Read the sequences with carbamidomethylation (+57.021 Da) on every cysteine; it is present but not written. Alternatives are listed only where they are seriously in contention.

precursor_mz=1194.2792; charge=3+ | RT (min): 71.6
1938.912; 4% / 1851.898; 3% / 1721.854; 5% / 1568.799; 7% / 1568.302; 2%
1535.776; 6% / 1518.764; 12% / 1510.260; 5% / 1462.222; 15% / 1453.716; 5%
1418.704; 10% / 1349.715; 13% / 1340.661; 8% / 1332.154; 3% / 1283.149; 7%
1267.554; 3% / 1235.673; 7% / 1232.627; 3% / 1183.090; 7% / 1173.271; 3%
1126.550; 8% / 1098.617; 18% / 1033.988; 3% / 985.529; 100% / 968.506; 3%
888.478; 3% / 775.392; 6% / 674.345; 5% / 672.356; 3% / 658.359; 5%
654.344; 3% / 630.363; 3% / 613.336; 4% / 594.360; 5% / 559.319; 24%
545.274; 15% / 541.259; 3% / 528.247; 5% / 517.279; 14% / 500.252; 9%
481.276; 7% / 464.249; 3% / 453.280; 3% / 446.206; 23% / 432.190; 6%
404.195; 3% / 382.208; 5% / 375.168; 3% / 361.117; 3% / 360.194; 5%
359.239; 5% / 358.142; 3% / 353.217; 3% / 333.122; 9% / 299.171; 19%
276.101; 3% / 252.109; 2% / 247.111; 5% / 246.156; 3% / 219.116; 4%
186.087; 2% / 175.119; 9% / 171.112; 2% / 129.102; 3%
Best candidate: LGQM[Oxidation]VLSGVDTVLGKSEEWADNHLPLTDAELAR
Estimated confidence: 0.99
Could also be: n/a
Molecular formula: C155H250N42O53S
Theoretical neutral mass: 3579.7879 Da
Precursor error: +7.8 ppm
Explained intensity: 89%
Bonds covered: 25 of 32
Protein match: Perilipin-3 (PLIN3, O60664)
Taxon: Homo sapiens
Stretches of unproven order: L1-G2, G8-V9, G14-K15, S16-E18, A20-D21, A29-E30
Annotation:
171.11 → b(2)
175.12 → y(1)
186.09 → int(GQ)
219.12 → int(M[Oxidation]V-CO)
246.16 → y(2)
247.11 → int(M[Oxidation]V)
252.11 → int(NH)
276.10 → int(QM[Oxidation])
299.17 → b(3)
333.12 → int(GQM[Oxidation])
359.24 → y(3)
360.19 → int(M[Oxidation]VL)
375.17 → int(QM[Oxidation]V)
382.21 → b(4)-CH4SO
432.19 → int(GQM[Oxidation]V)
446.21 → b(4)
481.28 → b(5)-CH4SO
517.28 → a(5)
528.25 → b(5)-NH3
545.27 → b(5)
559.32 → y(5)
594.36 → b(6)-CH4SO
630.36 → a(6)
658.36 → b(6)
674.35 → y(6)
775.39 → y(7)
888.48 → y(8)
968.51 → y(9)-NH3
985.53 → y(9)
1033.99 → y(18)++
1098.62 → y(10)
1126.55 → y(20)++
1183.09 → y(21)++
1232.63 → y(22)++
1235.67 → y(11)
1283.15 → y(23)++
1332.15 → y(24)-NH3++
1340.66 → y(24)++
1349.72 → y(12)
1418.70 → y(26)++
1453.72 → y(27)-NH3++
1462.22 → y(27)++
1510.26 → y(28)-NH3++
1518.76 → y(28)++
1535.78 → y(14)
1568.30 → y(29)++
1568.80 → y(29)++ isotope
1721.85 → y(15)

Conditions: Sampled organism(s): Homo sapiens. Experimental condition: clinical group: histologically normal; time: fetal; material: heart; extract: basic reversed-phase peptide fractionation; method: basic reversed-phase fractionation, LTQ Orbitrap Elite; fraction: 23. Peptides were produced with trypsin as the protease. Fragmentation used: HCD.